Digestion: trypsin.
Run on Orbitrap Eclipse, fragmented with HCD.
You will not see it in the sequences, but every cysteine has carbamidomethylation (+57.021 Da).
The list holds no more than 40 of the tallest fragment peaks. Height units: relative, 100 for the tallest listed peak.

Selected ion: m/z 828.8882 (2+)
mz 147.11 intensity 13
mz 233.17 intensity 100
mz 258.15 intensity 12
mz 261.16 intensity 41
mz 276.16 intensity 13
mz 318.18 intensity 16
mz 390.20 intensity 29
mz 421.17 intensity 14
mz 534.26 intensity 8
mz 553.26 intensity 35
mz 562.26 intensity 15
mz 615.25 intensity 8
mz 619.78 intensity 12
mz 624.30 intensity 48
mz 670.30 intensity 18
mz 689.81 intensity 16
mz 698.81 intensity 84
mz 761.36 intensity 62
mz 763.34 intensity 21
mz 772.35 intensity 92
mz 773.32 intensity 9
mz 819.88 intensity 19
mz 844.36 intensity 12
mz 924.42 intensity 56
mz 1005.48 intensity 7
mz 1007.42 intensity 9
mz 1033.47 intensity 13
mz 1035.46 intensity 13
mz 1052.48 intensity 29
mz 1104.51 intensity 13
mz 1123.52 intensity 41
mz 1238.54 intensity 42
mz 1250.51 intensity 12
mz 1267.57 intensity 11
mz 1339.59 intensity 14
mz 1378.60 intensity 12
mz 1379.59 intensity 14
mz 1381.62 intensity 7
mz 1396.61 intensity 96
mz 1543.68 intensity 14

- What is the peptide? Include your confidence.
    IFGTDAQYHAYNEK - 99%

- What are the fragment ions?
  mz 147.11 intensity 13 y1
mz 233.17 intensity 100 a2
mz 258.15 intensity 12 y2-H2O
mz 261.16 intensity 41 b2
mz 276.16 intensity 13 y2
mz 318.18 intensity 16 b3
mz 390.20 intensity 29 y3
mz 421.17 intensity 14 int. FGTD
mz 534.26 intensity 8 b5
mz 553.26 intensity 35 y4
mz 562.26 intensity 15 y9++
mz 615.25 intensity 8 unknown
mz 619.78 intensity 12 y10++
mz 624.30 intensity 48 y5
mz 670.30 intensity 18 y11++
mz 689.81 intensity 16 y12-H2O++
mz 698.81 intensity 84 y12++
mz 761.36 intensity 62 y6
mz 763.34 intensity 21 y13-H2O++
mz 772.35 intensity 92 y13++
mz 773.32 intensity 9 unknown
mz 819.88 intensity 19 prec-H2O++
mz 844.36 intensity 12 unknown
mz 924.42 intensity 56 y7
mz 1005.48 intensity 7 a9
mz 1007.42 intensity 9 unknown
mz 1033.47 intensity 13 b9
mz 1035.46 intensity 13 y8-NH3
mz 1052.48 intensity 29 y8
mz 1104.51 intensity 13 b10
mz 1123.52 intensity 41 y9
mz 1238.54 intensity 42 y10
mz 1250.51 intensity 12 unknown
mz 1267.57 intensity 11 b11
mz 1339.59 intensity 14 y11
mz 1378.60 intensity 12 y12-H2O
mz 1379.59 intensity 14 y12-NH3
mz 1381.62 intensity 7 b12
mz 1396.61 intensity 96 y12
mz 1543.68 intensity 14 y13

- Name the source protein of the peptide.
  Methylsterol monooxygenase 1 isoform X1 (Msmo1, A0A3L7IEU5), residues 271 to 284; the same sequence is also encoded elsewhere (other genes: 1).

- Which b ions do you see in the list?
  b2, b3, b5, b9, b10, b11 and b12.

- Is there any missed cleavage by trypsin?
  Missed sites: 0.

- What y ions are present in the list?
  y1, y2, y3, y4, y5, y6, y7, y8, y9, y10, y11, y12 and y13.